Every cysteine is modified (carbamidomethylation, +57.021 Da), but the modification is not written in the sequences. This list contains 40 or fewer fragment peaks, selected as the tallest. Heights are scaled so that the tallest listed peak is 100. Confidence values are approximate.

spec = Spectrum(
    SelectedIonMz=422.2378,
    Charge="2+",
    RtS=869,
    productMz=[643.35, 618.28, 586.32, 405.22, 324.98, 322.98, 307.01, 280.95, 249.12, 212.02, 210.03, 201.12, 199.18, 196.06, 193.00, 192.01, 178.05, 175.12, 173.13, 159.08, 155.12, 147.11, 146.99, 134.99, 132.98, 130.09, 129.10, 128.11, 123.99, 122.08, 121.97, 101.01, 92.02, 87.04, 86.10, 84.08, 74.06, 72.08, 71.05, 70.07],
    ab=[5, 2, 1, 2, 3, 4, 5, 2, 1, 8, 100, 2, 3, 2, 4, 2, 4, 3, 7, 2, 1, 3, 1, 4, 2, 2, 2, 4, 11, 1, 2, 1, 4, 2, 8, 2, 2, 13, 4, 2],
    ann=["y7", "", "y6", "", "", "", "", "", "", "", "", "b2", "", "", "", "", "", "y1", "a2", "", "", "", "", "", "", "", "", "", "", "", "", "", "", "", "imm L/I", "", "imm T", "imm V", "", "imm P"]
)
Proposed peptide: VTGGGPLSR
Confidence in the match: 90%
Mods: none
Theoretical neutral mass: 842.4610 Da
Precursor mass error: +0.0 ppm
Share of listed intensity explained: 19%
Precursor neutral mass: 842.461 Da
Residues the ladder does not order: V1-T2, G4-S8

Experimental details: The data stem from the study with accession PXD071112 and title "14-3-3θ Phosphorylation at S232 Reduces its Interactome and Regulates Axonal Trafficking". Sample source (organism): Mus musculus. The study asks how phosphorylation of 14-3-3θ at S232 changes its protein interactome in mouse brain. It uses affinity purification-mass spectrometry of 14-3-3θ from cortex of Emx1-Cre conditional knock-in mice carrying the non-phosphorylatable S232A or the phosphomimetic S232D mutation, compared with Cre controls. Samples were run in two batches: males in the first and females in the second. Sample details: material: cerebral cortex; genotype: Cre control; sex: female; time: 3 months of age; extract: anti-14-3-3θ immunoprecipitation. The sample was digested using trypsin. Spectra were recorded on LTQ Orbitrap Velos using HCD fragmentation.